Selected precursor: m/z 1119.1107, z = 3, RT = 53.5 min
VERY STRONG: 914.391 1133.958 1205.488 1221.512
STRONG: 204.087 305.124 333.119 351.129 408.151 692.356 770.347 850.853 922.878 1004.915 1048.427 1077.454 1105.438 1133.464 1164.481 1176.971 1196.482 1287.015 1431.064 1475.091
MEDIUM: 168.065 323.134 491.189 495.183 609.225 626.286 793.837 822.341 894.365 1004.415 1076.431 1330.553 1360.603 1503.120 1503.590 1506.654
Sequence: [Carbamyl]-GSYGSGGSSYGSGGGSYGSGGGGGGHGSYGSGSSSGGYR (prob. 0.85)
Modifications: carbamylation on the N-terminus | Calculated mass: 3354.3067 Da | Precursor error: +1.1 ppm | Matched intensity: 76% | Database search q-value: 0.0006 | From protein: Keratin, type II cytoskeletal 1 (KRT1, P04264) | Organism: Homo sapiens | Residues the ladder does not order: G1-Y3, G15-S16, G22-H26, G30-S31, G32-S33, S34-R39
Peaks accounted for: 626.29 -> y6, 770.35 -> y8, 914.39 -> y10, 1077.45 -> y11, 1164.48 -> y12, 1221.51 -> y13, 793.84 -> y18^2+, 822.34 -> y19^2+, 850.85 -> y20^2+, 894.37 -> y21^2+, 922.88 -> y22^2+, 1004.42 -> y23^2+, 1076.43 -> y25^2+, 1133.46 -> y27^2+, 1176.97 -> y28^2+, 1205.49 -> y29^2+, 1287.02 -> y30^2+, 1330.55 -> y31^2+, 1431.06 -> y34^2+, 1503.12 -> y36^2+, 351.13 -> b3, 408.15 -> b4, 495.18 -> b5, 609.23 -> b7, 1196.48 -> y29-H2O^2+, 333.12 -> b3-H2O, 323.13 -> a3, 1004.92 -> y23^2+ M+1, 1133.96 -> y27^2+ M+1

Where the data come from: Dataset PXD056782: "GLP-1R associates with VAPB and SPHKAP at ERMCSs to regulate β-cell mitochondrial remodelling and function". The sample is from Rattus norvegicus. Proteins were subjected to digestion with trypsin. MS instrument: Q Exactive | fragmentation: HCD.